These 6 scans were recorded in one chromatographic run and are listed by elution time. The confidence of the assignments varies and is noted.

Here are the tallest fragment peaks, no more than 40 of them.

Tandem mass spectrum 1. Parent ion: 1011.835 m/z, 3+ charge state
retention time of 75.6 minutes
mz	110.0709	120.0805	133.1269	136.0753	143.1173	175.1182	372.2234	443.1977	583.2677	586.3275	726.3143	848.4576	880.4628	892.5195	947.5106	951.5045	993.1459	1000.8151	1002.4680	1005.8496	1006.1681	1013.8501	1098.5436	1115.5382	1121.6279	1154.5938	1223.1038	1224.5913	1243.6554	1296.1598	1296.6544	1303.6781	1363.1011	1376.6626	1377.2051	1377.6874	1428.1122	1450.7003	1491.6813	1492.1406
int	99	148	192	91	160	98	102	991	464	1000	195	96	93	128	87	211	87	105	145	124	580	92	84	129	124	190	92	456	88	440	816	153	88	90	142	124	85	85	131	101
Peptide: NGRDPGEARPDITHQSLLMLMDSPLNR - 60%
Annotation: 110.0709 -> H immonium; 175.1182 -> y1; 443.1977 -> b4; 583.2677 -> b11(2+); 586.3275 -> y5; 726.3143 -> b7; 1154.5938 -> y20(2+); 1224.5913 -> b22(2+); 1296.1598 -> y23(2+); 1296.6544 -> y23(2+) 13C

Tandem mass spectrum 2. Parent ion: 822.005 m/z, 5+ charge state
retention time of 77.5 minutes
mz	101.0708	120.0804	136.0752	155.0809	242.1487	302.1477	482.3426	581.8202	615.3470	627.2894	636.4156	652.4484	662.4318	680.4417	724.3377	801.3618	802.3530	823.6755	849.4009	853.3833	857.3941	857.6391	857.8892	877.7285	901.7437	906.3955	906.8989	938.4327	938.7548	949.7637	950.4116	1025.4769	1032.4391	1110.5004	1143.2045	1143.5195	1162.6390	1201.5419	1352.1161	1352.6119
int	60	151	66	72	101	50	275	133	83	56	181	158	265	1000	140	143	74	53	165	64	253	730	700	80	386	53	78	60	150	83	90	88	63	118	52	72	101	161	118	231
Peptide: RVLLPTPPC[Carbamidomethyl]GALQPGFPLQHDGERDPFTC[Carbamidomethyl]PGFASQDK - 90%
Molecular formula: C182H277N51O54S2 | Theoretical neutral mass: 4104.9938 Da | Protein: Death-inducer obliterator 1 (DIDO1, Q9BTC0) | Residues: 1657-1693
Annotation: 101.0708 -> Q immonium; 120.0804 -> b2-NH3(2+); 155.0809 -> PG internal; 242.1487 -> LQ internal; 302.1477 -> PGF internal; 482.3426 -> b4; 581.8202 -> b11(2+); 627.2894 -> PC[Carbamidomethyl]GALQ internal; 652.4484 -> a6; 662.4318 -> b6-H2O; 680.4417 -> b6; 801.3618 -> y21(3+); 849.4009 -> y8; 901.7437 -> y24(3+); 906.3955 -> y16(2+); 906.8989 -> y16(2+) 13C; 1032.4391 -> y18(2+); 1110.5004 -> y10; 1162.6390 -> b11; 1201.5419 -> y21(2+); 1352.1161 -> y24(2+); 1352.6119 -> y24(2+) 13C

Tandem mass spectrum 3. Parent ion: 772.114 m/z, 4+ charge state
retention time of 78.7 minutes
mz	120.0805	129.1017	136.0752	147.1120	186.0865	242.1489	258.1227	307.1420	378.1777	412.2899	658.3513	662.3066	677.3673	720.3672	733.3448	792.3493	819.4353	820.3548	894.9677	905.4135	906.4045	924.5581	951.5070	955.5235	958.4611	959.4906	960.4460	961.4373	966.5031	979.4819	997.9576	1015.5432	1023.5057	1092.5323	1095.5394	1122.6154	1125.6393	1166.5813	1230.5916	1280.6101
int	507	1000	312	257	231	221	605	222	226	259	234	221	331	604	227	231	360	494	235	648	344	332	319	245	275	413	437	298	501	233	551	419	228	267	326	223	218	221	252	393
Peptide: QAFTDVATGSLGQGLGAAC[Carbamidomethyl]GMAYTGKYFDK - 90%
Molecular formula: C135H205N35O44S2 | Theoretical neutral mass: 3084.4321 Da | Protein: Transketolase (TKT, P29401) | Residues: 115-144
Annotation: 120.0805 -> F immonium; 129.1017 -> y1-H2O; 136.0752 -> Y immonium; 147.1120 -> y1; 242.1489 -> LGA internal; 662.3066 -> b6; 733.3448 -> b7; 820.3548 -> y15(2+); 905.4135 -> y17(2+); 960.4460 -> b10-H2O; 961.4373 -> b10-NH3; 997.9576 -> y19(2+); 1092.5323 -> y9; 1280.6101 -> y11

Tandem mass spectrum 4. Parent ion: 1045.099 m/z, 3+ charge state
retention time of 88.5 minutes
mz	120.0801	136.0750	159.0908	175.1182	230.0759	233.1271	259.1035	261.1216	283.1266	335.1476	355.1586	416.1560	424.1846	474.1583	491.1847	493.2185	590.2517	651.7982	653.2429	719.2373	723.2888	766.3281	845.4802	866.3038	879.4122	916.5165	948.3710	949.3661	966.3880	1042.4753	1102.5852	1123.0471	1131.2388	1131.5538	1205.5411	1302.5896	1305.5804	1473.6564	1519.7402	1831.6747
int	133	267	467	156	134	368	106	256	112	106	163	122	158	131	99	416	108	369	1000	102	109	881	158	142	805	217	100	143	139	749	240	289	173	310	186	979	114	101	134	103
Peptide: SNGSYVDGWFGGEC[Carbamidomethyl]GSGNPYYLLC[Carbamidomethyl]GTC[Carbamidomethyl]R - 90%
Molecular formula: C134H189N37O45S3 | Theoretical neutral mass: 3132.2800 Da | Protein: Probable E3 ubiquitin-protein ligase HERC1 (HERC1, Q15751) | Residues: 3013-3040
Annotation: 120.0801 -> F immonium; 136.0750 -> Y immonium; 159.0908 -> W immonium; 175.1182 -> y1; 233.1271 -> PY-CO internal; 259.1035 -> b3; 261.1216 -> PY internal; 335.1476 -> y2; 424.1846 -> PYY internal; 491.1847 -> b5-H2O; 493.2185 -> y4; 590.2517 -> b6-H2O; 651.7982 -> y10(2+); 653.2429 -> y5; 723.2888 -> b7; 766.3281 -> y6; 879.4122 -> y7; 948.3710 -> b9-H2O; 949.3661 -> b9-NH3; 966.3880 -> b9; 1042.4753 -> y8; 1205.5411 -> y9; 1302.5896 -> y10; 1473.6564 -> y12; 1831.6747 -> b18

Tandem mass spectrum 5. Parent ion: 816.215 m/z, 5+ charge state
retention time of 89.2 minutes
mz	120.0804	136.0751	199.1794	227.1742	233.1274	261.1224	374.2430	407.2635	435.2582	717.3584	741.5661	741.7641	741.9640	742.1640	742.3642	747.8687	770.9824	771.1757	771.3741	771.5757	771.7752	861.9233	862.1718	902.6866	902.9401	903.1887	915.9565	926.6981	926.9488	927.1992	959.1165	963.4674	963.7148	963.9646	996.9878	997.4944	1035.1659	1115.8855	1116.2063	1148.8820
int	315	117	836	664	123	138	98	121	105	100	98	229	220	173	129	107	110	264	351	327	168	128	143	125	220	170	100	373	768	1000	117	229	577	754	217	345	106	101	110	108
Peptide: LIFPYVELDLHSYDLGIENRDATNDQVTKDAAEAIK - 60%
Annotation: 120.0804 -> F immonium; 136.0751 -> Y immonium; 199.1794 -> a2; 227.1742 -> b2; 374.2430 -> b3; 741.5661 -> y33(5+); 741.7641 -> y33(5+) 13C; 741.9640 -> y33(5+) 13C2; 742.1640 -> y33(5+) 13C3; 770.9824 -> y34(5+)

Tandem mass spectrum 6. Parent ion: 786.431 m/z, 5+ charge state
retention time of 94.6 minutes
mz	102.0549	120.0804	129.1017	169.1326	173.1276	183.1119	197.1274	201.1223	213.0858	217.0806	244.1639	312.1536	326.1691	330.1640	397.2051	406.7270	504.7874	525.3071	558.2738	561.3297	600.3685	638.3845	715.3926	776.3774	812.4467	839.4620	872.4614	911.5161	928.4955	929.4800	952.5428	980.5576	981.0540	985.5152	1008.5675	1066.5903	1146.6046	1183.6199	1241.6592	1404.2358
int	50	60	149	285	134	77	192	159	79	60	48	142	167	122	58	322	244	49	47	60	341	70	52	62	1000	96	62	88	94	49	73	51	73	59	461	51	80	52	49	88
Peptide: ISELDAFLKEPALNEANLSNLKAPLDIPVPDPVKEK - 90%
Molecular formula: C178H291N43O56 | Theoretical neutral mass: 3927.1245 Da | Protein: Proteasome activator complex subunit 1 (PSME1, Q06323) | Residues: 37-72
Annotation: 102.0549 -> E immonium; 120.0804 -> F immonium; 129.1017 -> y1-H2O; 169.1326 -> PV-CO internal; 173.1276 -> a2; 183.1119 -> b2-H2O; 197.1274 -> PV internal; 201.1223 -> b2; 213.0858 -> PD internal; 217.0806 -> SE internal; 312.1536 -> b3-H2O; 326.1691 -> PLD internal; 330.1640 -> b3; 397.2051 -> APLD internal; 406.7270 -> y7(2+); 504.7874 -> y9(2+); 558.2738 -> b5; 561.3297 -> y10(2+); 600.3685 -> y5; 715.3926 -> y6; 776.3774 -> b7; 812.4467 -> y7; 911.5161 -> y8; 980.5576 -> y18(2+); 981.0540 -> y18(2+) 13C; 1008.5675 -> y9; 1146.6046 -> b10; 1241.6592 -> b23(2+); 1404.2358 -> b26(2+)

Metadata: Source species: Homo sapiens. Experimental condition: extract: whole proteome; method: triplex SILAC (light/medium/heavy), basic reversed-phase fractionation, Q Exactive; silac mix: light lenalidomide 1 uM, medium lenalidomide 10 uM, heavy DMSO; fraction: 21. Digestion: trypsin. For these spectra the fragmentation method was HCD.